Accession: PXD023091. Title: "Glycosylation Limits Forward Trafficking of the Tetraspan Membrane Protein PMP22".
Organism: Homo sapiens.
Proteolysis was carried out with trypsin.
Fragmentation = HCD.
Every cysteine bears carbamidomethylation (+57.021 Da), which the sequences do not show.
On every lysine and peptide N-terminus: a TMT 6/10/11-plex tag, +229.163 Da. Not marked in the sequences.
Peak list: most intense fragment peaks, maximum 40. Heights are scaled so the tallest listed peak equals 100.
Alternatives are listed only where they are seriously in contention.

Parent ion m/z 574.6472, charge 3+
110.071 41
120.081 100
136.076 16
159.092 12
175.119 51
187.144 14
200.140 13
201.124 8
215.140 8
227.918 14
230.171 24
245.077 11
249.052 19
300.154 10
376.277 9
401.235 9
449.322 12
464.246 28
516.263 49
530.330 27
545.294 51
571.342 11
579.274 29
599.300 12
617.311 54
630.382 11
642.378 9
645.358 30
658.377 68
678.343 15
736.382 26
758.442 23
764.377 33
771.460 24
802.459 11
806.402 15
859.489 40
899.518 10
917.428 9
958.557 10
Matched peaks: y1 +R = 175.12, y4 +EIL = 530.33, y5 +D = 645.36, y6 +L = 758.44, y7 +T = 859.49, y8 +V = 958.56, b2 +GN = 401.24, b3 +D = 516.26, b4 +T = 617.31, b5 +F = 764.38, b4-H2O = 599.30, a5 = 736.38, internal TL-CO = 187.14, internal VT = 201.12, internal TL = 215.14, internal DE = 245.08, F immonium = 120.08, whole tag = 230.17
Interpretation: GNDTFVTLDEILR
How sure: high
Alternatives: none
Calculated monoisotopic mass: 1720.9199 Da | Matched intensity: 55% | Residues the ladder does not order: G1-N2, E10-L12